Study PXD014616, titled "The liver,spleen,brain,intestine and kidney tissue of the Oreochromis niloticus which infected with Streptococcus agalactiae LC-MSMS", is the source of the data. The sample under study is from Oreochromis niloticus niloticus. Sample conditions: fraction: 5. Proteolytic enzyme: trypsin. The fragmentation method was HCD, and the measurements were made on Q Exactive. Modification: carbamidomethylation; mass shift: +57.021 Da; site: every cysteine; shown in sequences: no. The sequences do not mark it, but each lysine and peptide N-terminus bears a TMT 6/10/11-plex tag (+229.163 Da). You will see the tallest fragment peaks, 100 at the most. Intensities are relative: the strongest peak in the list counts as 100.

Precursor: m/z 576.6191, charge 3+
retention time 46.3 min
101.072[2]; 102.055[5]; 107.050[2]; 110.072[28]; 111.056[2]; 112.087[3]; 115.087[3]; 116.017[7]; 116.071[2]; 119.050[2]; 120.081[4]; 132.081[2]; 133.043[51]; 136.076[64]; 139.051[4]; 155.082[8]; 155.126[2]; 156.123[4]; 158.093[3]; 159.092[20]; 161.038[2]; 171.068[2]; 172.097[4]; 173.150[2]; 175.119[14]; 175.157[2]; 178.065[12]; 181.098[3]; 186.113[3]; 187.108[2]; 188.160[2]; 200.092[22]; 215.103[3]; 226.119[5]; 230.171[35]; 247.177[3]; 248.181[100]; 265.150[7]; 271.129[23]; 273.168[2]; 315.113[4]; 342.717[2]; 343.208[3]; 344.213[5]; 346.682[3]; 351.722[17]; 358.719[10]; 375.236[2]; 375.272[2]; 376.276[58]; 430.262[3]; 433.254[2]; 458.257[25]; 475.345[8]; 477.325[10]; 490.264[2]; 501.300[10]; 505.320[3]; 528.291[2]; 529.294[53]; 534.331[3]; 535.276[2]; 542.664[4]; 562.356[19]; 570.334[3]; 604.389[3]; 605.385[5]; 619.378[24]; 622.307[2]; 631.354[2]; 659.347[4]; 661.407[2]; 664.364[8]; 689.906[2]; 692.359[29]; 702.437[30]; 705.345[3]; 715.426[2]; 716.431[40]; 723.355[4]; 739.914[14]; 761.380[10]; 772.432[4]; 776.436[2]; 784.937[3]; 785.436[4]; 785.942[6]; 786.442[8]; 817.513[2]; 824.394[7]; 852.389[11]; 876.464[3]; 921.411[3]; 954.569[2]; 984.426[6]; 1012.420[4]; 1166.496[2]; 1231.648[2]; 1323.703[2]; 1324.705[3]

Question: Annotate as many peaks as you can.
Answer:
imm. C(cam) 133.043
imm. Y 136.076
imm. W 159.092
intact tag 230.171
y2-NH3(2+) 273.168
internal-CPG 315.113
b1 344.213
y4(2+) 358.719
y1 376.276
a2 430.262
b2 458.257
a3 501.300
b3 529.294
y2 562.356
y3 619.378
a4 664.364
b4 692.359
y4 716.431
a5 824.394
b5 852.389
y5 876.464
a6 984.426
b6 1012.420
b8 1166.496

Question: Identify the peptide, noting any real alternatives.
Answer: NNAYCCPGWK (0.99)
Another precursor seems to contribute: SMSSTLDDGEVK, charge 3, m/z 576.30; its peaks: y2 475.345, b3 535.276, y3 604.389, b4 622.307, y4 661.407, b5 723.355, y5 776.436